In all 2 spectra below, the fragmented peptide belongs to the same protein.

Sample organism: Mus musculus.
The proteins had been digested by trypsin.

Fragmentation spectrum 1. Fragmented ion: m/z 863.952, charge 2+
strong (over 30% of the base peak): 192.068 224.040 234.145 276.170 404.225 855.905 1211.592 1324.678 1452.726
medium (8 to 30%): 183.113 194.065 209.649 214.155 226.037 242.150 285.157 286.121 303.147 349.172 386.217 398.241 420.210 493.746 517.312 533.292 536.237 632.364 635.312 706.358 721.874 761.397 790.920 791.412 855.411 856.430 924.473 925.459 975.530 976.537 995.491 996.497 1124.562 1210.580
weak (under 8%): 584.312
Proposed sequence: FKQISQAYEVLADSK
Estimated probability: 99%
Peak assignments: 276.170: b2 | 234.145: y2 | 404.225: b3 | 420.210: y4 | 1210.580: y11 | 533.292: y5 | 349.172: y3 | 517.312: b4 | 386.217: b3-H2O | 924.473: y8 | 995.491: y9 | 632.364: y6 | 761.397: y7

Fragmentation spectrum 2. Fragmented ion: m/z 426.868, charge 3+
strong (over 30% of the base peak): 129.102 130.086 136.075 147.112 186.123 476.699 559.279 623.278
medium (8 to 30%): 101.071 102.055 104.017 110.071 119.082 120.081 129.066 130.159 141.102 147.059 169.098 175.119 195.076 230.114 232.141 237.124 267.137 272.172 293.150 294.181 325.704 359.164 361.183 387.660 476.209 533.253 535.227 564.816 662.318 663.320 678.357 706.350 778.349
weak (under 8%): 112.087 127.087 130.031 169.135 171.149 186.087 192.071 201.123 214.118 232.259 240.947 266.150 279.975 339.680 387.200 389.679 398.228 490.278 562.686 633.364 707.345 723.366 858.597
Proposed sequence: NVIC[Propionamide]DKC[Propionamide]EGR
Estimated probability: 99%
Peak assignments: 186.123: a2 | 476.699: y7++ | 533.253: y8++ | 175.119: y1 | 232.141: y2 | 663.320: y5 | 361.183: y3 | 778.349: y6 | 535.227: y4 | 102.055: Imm-E | 112.087: Imm-R-NH3 | 214.118: b2 | 389.679: y6++

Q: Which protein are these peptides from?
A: DnaJ homolog subfamily A member 1 (Dnaja1, P63037).

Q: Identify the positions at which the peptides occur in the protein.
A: FKQISQAYEVLADSK (45-59), NVICDKCEGR (131-140).

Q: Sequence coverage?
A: The protein has 397 residues and they cover 25 of them (6%).